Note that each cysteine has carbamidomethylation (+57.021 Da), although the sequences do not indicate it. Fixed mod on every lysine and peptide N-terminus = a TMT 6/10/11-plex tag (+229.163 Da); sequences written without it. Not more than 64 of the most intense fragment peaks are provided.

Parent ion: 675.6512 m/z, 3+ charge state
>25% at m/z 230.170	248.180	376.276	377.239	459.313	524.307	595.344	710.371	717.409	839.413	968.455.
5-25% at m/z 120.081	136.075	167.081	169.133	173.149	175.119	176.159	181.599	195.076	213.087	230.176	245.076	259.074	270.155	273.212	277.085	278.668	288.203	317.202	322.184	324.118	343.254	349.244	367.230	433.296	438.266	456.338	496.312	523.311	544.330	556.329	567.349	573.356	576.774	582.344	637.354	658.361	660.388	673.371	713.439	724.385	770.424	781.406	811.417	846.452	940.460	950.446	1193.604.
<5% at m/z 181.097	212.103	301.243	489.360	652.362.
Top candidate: FFADEEM[Oxidation]EGSNM[Oxidation]K, probability 99%
Mods: oxidation on M7 and oxidation on M12 | Precursor mass error: +2.2 ppm | Matched intensity: 69%
Peak identities: 120.081 Imm-F, 230.170 whole tag, 245.076 int DE, 259.074 int EM[Oxidation]-H2O, 277.085 int EM[Oxidation], 349.244 a(1), 376.276 y(1), 377.239 b(1), 459.313 y(2)-CH4SO, 496.312 a(2), 523.311 y(2), 524.307 b(2), 567.349 a(3), 573.356 y(3)-CH4SO, 595.344 b(3), 637.354 y(3), 660.388 y(4)-CH4SO, 710.371 b(4), 717.409 y(5)-CH4SO, 724.385 y(4), 781.406 y(5), 811.417 a(5), 839.413 b(5), 846.452 y(6)-CH4SO, 940.460 a(6), 950.446 b(6)-H2O, 968.455 b(6)

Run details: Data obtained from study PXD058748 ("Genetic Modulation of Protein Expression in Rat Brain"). The sample was prepared from Rattus norvegicus. Sample details: material: whole brain. Enzymatic digestion was performed using trypsin. Fragmentation was carried out by HCD, with Orbitrap Fusion as the instrument.